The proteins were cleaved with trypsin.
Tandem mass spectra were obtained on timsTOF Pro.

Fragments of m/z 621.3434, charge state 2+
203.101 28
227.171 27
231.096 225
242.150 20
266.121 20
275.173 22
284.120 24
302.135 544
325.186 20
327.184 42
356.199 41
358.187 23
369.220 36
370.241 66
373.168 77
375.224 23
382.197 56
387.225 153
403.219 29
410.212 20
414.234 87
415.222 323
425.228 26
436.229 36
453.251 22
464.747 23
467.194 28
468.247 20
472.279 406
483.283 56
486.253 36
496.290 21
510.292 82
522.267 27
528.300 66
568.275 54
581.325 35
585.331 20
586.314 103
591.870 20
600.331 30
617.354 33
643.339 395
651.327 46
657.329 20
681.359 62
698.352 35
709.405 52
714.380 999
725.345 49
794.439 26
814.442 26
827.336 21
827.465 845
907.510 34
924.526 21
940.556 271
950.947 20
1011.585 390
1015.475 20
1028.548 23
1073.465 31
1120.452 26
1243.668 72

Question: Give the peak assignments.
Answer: 375.224 y(3) +LDK, 472.279 y(4) +P, 586.314 y(5) +N, 643.339 y(6) +G, 714.380 y(7) +A, 827.465 y(8) +I, 414.234 y(8)²⁺, 940.556 y(9) +I, 1011.585 y(10) +A, 231.096 b(2) +TE, 302.135 b(3) +A, 415.222 b(4) +I, 528.300 b(5) +I, 284.120 b(3)-H2O, 510.292 b(5)-H2O, 581.325 b(6)-H2O, 203.101 a(2), 387.225 a(4), 242.150 internal-IAG, 325.186 internal-NPL

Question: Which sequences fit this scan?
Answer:
1) TEAIIAGNPLDK (0.99)

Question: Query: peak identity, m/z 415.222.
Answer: That's b(4) at m/z 415.222, in other words the first 4 residues (TEAI), charge 1+.